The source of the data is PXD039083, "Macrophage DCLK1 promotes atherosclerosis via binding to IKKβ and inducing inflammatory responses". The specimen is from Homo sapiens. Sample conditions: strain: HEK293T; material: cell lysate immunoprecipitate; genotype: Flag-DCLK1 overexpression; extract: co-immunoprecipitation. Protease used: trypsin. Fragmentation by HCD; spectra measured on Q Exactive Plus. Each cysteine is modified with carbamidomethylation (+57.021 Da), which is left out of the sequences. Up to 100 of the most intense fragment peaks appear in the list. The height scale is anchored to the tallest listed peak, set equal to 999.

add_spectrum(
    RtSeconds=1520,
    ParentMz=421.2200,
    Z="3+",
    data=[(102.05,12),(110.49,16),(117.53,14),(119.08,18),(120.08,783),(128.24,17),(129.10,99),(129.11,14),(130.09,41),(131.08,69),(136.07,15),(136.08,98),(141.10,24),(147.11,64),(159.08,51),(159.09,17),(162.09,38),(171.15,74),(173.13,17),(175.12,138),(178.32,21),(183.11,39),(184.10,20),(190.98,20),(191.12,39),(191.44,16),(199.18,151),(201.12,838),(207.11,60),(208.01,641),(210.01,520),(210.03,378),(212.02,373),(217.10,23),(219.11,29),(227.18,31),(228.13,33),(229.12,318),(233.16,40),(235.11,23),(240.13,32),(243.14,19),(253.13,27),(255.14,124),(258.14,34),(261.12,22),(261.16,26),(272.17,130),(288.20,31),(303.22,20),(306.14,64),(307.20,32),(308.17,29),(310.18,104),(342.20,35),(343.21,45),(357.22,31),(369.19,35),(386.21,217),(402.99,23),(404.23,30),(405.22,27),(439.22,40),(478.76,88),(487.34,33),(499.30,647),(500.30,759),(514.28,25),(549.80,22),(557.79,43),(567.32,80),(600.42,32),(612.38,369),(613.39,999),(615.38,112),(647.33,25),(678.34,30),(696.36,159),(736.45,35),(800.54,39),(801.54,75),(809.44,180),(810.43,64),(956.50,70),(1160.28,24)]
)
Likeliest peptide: FSAFLEKEYK, confident
Modified residues: none
Formula: C61H88N12O17
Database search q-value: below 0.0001
Protein: Glycogen phosphorylase, brain form (PYGB, P11216)
Position in protein: 546-555
Measured neutral mass: 1260.638 Da
Peak labels:
  102.05 immonium E
  120.08 immonium F
  129.10 y(1)-H2O
  130.09 y(1)-NH3
  136.08 immonium Y
  147.11 y(1)
  207.11 a(2)
  217.10 b(2)-H2O
  235.11 b(2)
  306.14 b(3)
  310.18 y(2)
  405.22 y(6)++
  439.22 y(3)
  478.76 y(7)++
  514.28 y(8)++
  557.79 y(9)++
  567.32 y(4)
  678.34 y(5)-H2O
  696.36 y(5)
  809.44 y(6)
  956.50 y(7)